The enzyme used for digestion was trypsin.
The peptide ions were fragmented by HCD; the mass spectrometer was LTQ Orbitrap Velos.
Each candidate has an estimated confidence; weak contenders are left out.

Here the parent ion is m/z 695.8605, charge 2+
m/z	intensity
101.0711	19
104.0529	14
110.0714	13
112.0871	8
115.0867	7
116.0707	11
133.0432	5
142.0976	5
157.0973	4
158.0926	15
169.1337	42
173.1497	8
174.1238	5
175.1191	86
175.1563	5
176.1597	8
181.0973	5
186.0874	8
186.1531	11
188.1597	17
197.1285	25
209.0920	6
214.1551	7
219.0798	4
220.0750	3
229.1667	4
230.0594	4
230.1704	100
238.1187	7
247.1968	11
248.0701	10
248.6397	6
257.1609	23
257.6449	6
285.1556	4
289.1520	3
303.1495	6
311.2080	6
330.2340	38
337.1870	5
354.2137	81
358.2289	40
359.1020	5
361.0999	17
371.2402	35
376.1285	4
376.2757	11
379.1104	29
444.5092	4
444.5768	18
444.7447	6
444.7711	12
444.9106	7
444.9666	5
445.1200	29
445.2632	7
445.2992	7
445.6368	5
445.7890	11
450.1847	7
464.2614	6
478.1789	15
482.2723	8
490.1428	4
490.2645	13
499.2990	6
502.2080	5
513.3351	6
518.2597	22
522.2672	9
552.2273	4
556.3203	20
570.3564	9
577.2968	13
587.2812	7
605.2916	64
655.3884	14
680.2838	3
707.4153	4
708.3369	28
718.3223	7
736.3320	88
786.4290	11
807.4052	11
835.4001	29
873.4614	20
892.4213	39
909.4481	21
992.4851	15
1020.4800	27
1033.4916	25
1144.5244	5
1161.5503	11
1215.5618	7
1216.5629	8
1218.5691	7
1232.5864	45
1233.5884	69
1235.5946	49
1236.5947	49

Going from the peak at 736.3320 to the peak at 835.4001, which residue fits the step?
gap=99.0681; residue=valine (V); residue mass=99.0684

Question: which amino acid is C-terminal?
Residue: arginine (R).

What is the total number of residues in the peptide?
10 amino acid residues.

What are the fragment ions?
{"175.1191": "y1", "371.2402": "y3", "499.2990": "y4", "556.3203": "y5", "655.3884": "y6", "786.4290": "y7", "873.4614": "y8", "1033.4916": "y9", "358.2289": "b1", "518.2597": "b2", "605.2916": "b3", "736.3320": "b4", "835.4001": "b5", "892.4213": "b6", "1020.4800": "b7", "158.0926": "y1-NH3", "257.1609": "y2-NH3", "354.2137": "y3-NH3", "482.2723": "y4-NH3", "587.2812": "b3-H2O", "718.3223": "b4-H2O", "330.2340": "a1", "490.2645": "a2", "577.2968": "a3", "708.3369": "a4", "807.4052": "a5", "992.4851": "a7", "157.0973": "internal-VG", "169.1337": "internal-PV-CO", "186.0874": "internal-GQ", "197.1285": "internal-PV", "219.0798": "internal-SM", "220.0750": "internal-C[+57.0215]S-CO", "230.0594": "internal-C[+57.0215]S-H2O", "248.0701": "internal-C[+57.0215]S", "285.1556": "internal-VGQ", "361.0999": "internal-C[+57.0215]SM-H2O", "379.1104": "internal-C[+57.0215]SM", "478.1789": "internal-C[+57.0215]SMV", "101.0711": "imm. Q", "104.0529": "imm. M", "112.0871": "imm. R-NH3", "133.0432": "imm. C(cam)", "230.1704": "intact tag"}

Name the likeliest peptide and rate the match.
* [+229.1629]-QC[+57.0215]SMVGQPVR, 99%